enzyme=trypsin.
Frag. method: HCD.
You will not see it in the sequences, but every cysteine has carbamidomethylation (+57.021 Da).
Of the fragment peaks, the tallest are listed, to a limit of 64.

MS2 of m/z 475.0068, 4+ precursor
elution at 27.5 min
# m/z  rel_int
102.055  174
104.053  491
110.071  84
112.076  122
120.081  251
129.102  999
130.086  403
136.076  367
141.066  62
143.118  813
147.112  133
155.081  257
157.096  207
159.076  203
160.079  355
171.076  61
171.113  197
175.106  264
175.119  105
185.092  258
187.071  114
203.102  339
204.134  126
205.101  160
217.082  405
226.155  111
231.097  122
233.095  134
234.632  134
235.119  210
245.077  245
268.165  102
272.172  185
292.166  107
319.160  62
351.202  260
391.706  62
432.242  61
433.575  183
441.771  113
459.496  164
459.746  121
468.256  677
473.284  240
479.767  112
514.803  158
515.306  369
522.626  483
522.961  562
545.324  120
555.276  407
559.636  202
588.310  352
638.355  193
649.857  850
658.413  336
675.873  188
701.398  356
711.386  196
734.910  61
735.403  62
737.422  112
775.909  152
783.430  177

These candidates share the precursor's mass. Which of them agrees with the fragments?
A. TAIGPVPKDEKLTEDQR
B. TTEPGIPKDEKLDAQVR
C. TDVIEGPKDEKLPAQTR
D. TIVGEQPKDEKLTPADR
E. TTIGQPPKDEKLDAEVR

Best fit: B

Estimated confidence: 0.99
Fragment assignments: y(11)(2+) at 649.857; y(14)(3+) M+1 at 522.961; y(14)(3+) at 522.626; y(6) at 701.398; y(5) at 588.310; b(2) at 203.102; a(2) at 175.106; y(6)(2+) at 351.202; b(2)-H2O at 185.092; y(4) at 473.284; y(11)(3+) at 433.575; y(14)(2+) at 783.430; immonium E at 102.055; y(8)(2+) at 479.767; y(1) at 175.119; int(PGI) at 268.165; y(13)(2+) at 734.910